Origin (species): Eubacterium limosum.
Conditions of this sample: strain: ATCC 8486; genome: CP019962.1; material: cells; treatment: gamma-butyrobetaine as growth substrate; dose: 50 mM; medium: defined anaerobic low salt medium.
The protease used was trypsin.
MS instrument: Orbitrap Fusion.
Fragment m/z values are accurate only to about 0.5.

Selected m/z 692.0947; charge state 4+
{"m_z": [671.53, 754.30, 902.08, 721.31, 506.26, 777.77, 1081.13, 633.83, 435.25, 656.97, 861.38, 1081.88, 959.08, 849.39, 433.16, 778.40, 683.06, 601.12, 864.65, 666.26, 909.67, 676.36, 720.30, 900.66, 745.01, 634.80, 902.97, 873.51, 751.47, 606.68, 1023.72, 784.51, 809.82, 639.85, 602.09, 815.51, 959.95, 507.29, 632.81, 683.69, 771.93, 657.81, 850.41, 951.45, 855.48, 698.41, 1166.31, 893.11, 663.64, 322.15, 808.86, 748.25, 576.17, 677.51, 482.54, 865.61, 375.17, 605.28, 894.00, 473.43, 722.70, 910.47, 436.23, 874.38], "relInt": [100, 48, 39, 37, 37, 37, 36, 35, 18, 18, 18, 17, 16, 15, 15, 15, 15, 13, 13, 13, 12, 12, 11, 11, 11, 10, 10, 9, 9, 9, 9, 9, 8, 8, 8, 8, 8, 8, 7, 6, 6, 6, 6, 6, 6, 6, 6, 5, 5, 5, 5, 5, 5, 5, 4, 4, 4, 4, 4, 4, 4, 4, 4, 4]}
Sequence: IALTHAGISVGEDGGSHQSVEDVALM[Oxidation]R
Estimated confidence: 0.99
Other candidates: none found
Modified residues: oxidation on M26; Chemical formula: C115H189N35O42S; Monoisotopic mass: 2764.3450 Da; Precursor mass error: +1.7 ppm; Explained intensity: 51%; Cleavages seen: 13 of 26; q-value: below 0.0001; Measured neutral mass: 2764.350 Da; Order taken from the database: I1-A2, L3-S9, G14-S19, M26-R27
Fragment annotation: 754.30 (b(23)+++), 902.08 (y(17)++), 721.31 (b(22)+++), 506.26 (y(4)), 777.77 (b(24)+++), 1081.13 (b(22)++), 435.25 (y(3)), 861.38 (y(25)+++), 959.08 (b(20)++), 849.39 (y(7)), 683.06 (b(21)+++), 909.67 (b(19)++), 720.30 (y(6)), 900.66 (b(19)-H2O++), 873.51 (y(16)++), 751.47 (y(14)++), 606.68 (b(19)+++), 1023.72 (b(21)++), 507.29 (y(4) M+1), 632.81 (b(13)++), 850.41 (y(7) M+1), 951.45 (y(18)++), 322.15 (y(2)), 808.86 (y(15)++), 605.28 (y(5)), 436.23 (y(3) M+1)